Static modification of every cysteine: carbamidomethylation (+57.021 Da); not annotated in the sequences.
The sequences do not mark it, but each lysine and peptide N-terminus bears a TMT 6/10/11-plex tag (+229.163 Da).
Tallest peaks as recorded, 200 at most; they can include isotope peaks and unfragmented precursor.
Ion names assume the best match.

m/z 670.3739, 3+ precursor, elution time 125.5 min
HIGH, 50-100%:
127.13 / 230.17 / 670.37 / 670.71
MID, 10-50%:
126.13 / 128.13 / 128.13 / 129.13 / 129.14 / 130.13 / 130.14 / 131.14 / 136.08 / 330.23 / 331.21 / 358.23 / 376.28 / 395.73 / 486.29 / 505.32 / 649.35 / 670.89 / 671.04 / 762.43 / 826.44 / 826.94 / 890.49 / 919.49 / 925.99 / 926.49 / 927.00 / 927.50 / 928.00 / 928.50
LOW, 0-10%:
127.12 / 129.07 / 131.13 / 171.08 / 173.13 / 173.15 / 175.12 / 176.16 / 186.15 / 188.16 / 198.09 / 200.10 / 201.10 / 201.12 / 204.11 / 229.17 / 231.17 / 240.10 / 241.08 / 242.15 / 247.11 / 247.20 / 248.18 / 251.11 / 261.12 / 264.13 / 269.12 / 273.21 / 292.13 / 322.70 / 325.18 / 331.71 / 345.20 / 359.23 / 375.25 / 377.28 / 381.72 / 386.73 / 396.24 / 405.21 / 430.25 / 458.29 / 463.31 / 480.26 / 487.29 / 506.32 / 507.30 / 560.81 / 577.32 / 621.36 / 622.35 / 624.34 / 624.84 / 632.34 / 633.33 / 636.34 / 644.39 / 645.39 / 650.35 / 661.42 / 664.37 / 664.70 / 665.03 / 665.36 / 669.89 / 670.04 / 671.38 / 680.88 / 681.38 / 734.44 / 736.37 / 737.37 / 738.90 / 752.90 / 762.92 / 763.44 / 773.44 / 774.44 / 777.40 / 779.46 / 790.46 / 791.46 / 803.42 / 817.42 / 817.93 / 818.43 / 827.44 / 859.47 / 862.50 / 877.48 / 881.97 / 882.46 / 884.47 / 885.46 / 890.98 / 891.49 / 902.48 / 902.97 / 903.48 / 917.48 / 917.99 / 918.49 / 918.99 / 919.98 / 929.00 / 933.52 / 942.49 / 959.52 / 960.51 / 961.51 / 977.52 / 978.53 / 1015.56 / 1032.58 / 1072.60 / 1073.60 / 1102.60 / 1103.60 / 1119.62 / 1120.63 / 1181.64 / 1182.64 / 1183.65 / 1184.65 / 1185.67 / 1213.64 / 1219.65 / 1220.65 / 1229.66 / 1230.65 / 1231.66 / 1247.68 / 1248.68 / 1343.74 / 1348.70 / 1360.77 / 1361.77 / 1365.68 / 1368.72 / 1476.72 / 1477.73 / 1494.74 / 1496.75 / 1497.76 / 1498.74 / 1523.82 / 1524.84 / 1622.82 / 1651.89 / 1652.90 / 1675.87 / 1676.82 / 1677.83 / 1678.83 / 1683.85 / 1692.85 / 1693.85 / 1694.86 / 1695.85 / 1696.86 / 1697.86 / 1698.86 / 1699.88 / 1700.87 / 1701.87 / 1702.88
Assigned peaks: [(126.13, "reporter ion"), (127.12, "reporter ion"), (127.13, "reporter ion"), (128.13, "reporter ion"), (128.13, "reporter ion"), (129.13, "reporter ion"), (129.14, "reporter ion"), (130.13, "reporter ion"), (130.14, "reporter ion"), (131.13, "reporter ion"), (131.14, "reporter ion"), (136.08, "immonium Y"), (173.13, "internal-SI-CO"), (201.12, "internal-SI"), (230.17, "cleaved tag"), (231.17, "cleaved tag iso1"), (242.15, "internal-LQ"), (264.13, "internal-QY-CO"), (292.13, "internal-QY"), (322.70, "y3-NH3++"), (330.23, "a1+"), (331.21, "y3++"), (331.71, "y3++ iso1"), (358.23, "b1+"), (359.23, "b1+ iso1"), (376.28, "y1+"), (377.28, "y1+ iso1"), (386.73, "y4-H2O++"), (395.73, "y4++"), (396.24, "y4++ iso1"), (405.21, "internal-QYL"), (458.29, "a2+"), (486.29, "b2+"), (487.29, "b2+ iso1"), (505.32, "y2+"), (506.32, "y2+ iso1"), (621.36, "a3+"), (624.34, "y8++"), (624.84, "y8++ iso1"), (644.39, "y3-NH3+"), (645.39, "y3-NH3+ iso1"), (649.35, "b3+"), (650.35, "b3+ iso1"), (661.42, "y3+"), (664.37, "p-H2O+++"), (664.70, "p-NH3+++"), (665.03, "p-NH3+++ iso1"), (665.36, "p-NH3+++ iso2"), (670.37, "p+++"), (670.71, "p+++ iso1"), (671.04, "p+++ iso2"), (671.38, "p+++ iso3"), (680.88, "y9++"), (681.38, "y9++ iso1"), (734.44, "a4+"), (752.90, "b10++"), (762.43, "b4+"), (763.44, "b4+ iso1"), (773.44, "y4-NH3+"), (774.44, "y4-NH3+ iso1"), (790.46, "y4+"), (791.46, "y4+ iso1"), (817.42, "b11++"), (817.93, "y11-NH3++"), (818.43, "y11-NH3++ iso1"), (826.44, "y11++"), (826.94, "y11++ iso1"), (827.44, "y11++ iso2"), (862.50, "a5+"), (890.49, "b5+"), (891.49, "b5+ iso1"), (902.48, "y5-NH3+"), (903.48, "y5-NH3+ iso1"), (959.52, "b6-H2O+"), (960.51, "b6-H2O+ iso1"), (977.52, "b6+"), (978.53, "b6+ iso1"), (1015.56, "y6-NH3+"), (1032.58, "y6+"), (1072.60, "b7-H2O+"), (1073.60, "b7-H2O+ iso1"), (1102.60, "y7-NH3+"), (1103.60, "y7-NH3+ iso1"), (1119.62, "y7+"), (1120.63, "y7+ iso1"), (1219.65, "b8+"), (1220.65, "b8+ iso1"), (1229.66, "y8-H2O+"), (1230.65, "y8-NH3+"), (1231.66, "y8-NH3+ iso1"), (1247.68, "y8+"), (1248.68, "y8+ iso1"), (1343.74, "y9-NH3+"), (1348.70, "b9+"), (1360.77, "y9+"), (1361.77, "y9+ iso1"), (1523.82, "y10+"), (1651.89, "y11+"), (1652.90, "y11+ iso1")]
Peptide: QQYLQSIEEREK (prob. 99%)
PTMs: only the fixed ones
Molecular formula: C82[13C]8H147N21[15N]2O28
Theoretical neutral mass: 2008.0995 Da
Error: +0.2 ppm
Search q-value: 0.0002
Protein match: Succinate dehydrogenase [ubiquinone] iron-sulfur subunit, mitochondrial (SDHB, P21912)
Protein's organism: Homo sapiens

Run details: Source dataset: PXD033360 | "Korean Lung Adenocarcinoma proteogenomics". Sample from Homo sapiens. Experimental condition: material: lung tissue; clinical group: never-smoker lung adenocarcinoma without EGFR or ALK alteration; extract: tryptic peptides, high-pH reversed-phase fraction, global proteome; fraction: 10. Protease: trypsin. Fragmentation by HCD; spectra measured on Q Exactive.